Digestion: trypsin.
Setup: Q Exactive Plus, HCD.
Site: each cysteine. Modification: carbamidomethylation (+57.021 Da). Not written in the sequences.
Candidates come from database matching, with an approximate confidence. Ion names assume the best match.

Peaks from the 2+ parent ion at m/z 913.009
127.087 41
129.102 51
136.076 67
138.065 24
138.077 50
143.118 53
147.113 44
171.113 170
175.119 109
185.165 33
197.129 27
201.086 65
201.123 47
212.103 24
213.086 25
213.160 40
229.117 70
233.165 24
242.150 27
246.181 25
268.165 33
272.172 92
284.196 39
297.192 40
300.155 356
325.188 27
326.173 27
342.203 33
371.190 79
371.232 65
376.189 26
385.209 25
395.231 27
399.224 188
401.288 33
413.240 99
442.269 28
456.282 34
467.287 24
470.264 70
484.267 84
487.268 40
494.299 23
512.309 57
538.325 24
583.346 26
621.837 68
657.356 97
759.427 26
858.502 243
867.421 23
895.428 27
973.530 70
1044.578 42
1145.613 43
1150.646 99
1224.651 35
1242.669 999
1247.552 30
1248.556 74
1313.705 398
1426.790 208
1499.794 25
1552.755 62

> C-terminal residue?
R = arginine.

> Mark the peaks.
- y_1 +R, 175.119
- y_3 +LI, 401.288
- y_8, 858.502
- y_9 +D, 973.530
- y_9^2+, 487.268
- y_11 +TA, 1145.613
- y_12 +P, 1242.669
- y_12^2+, 621.837
- y_13 +A, 1313.705
- y_13^2+, 657.356
- y_14 +I, 1426.790
- b_2 +VA, 171.113
- b_3 +E, 300.155
- b_4 +V, 399.224
- b_5 +I, 512.309
- b_6 +A, 583.346
- y_12-H2O, 1224.651
- b_5-H2O, 494.299
- a_2, 143.118
- VI-CO internal, 185.165
- AE internal, 201.086
- EV-CO internal, 201.123
- VI internal, 213.160
- EV internal, 229.117
- VIA internal, 284.196
- EVI internal, 342.203
- AEVI internal, 413.240

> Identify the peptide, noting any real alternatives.
1. VAEVIAPTADGTAVELIR [0.99]